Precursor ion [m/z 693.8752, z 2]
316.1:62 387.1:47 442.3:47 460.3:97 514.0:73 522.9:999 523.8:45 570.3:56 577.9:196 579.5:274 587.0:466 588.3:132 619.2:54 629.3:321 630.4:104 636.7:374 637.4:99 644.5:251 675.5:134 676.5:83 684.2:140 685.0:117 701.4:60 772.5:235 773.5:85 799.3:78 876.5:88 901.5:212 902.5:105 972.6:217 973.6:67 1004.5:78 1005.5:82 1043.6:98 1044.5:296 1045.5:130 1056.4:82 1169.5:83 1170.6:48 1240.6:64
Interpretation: VDEAAEALKEIAK 99%
Modifications: none
Chemical formula: C60H103N15O22
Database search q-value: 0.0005
Observed mass: 1385.736 Da
Peak annotations: 460.3 = y4 | 588.3 = y5 | 701.4 = y6 | 772.5 = y7 | 901.5 = y8 | 972.6 = y9 | 1043.6 = y10 | 587.0 = y11(2+) | 644.5 = y12(2+) | 799.3 = b8 | 1056.4 = b10 | 1169.5 = b11 | 1240.6 = b12 | 570.3 = y5-H2O | 577.9 = y11-H2O(2+) | 316.1 = a3 | 387.1 = a4 | 773.5 = y7 iso1 | 902.5 = y8 iso1 | 973.6 = y9 iso1 | 1170.6 = b11 iso1

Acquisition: The peptides come from proteins digested with trypsin. Instrument = LTQ Orbitrap Velos; fragmentation = CID. Fragment m/z values are accurate only to about 0.5.